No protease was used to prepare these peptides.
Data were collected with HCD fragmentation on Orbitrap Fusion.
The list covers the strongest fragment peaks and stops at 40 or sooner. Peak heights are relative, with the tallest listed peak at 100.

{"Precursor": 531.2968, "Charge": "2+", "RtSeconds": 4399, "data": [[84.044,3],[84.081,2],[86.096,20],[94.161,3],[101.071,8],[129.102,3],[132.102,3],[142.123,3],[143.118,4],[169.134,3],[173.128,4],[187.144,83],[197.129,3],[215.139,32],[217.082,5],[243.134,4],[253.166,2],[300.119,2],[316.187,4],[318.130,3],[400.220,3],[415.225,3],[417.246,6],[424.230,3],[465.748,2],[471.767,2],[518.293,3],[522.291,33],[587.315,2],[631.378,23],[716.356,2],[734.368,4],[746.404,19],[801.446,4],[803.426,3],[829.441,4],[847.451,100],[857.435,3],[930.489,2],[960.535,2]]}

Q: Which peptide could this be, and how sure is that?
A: TLTDTLREL (prob. 0.99)

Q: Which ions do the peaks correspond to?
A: imm. E-H2O (84.044); imm. L/I (86.096); y(1) (132.102); a(2) (187.144); b(2)-H2O (197.129); b(2) (215.139); internal-TD (217.082); y(2)-H2O (243.134); internal-TDT-H2O (300.119); b(3) (316.187); internal-TDT (318.130); y(3)-NH3 (400.220); y(7)-H2O 2+ (415.225); y(3) (417.246); y(7) 2+ (424.230); b(8) 2+ (465.748); y(8)-H2O 2+ (471.767); precursor-H2O 2+ (522.291); y(5) (631.378); y(6) (746.404); b(7) (801.446); y(7)-H2O (829.441); y(7) (847.451); b(8) (930.489); y(8) (960.535)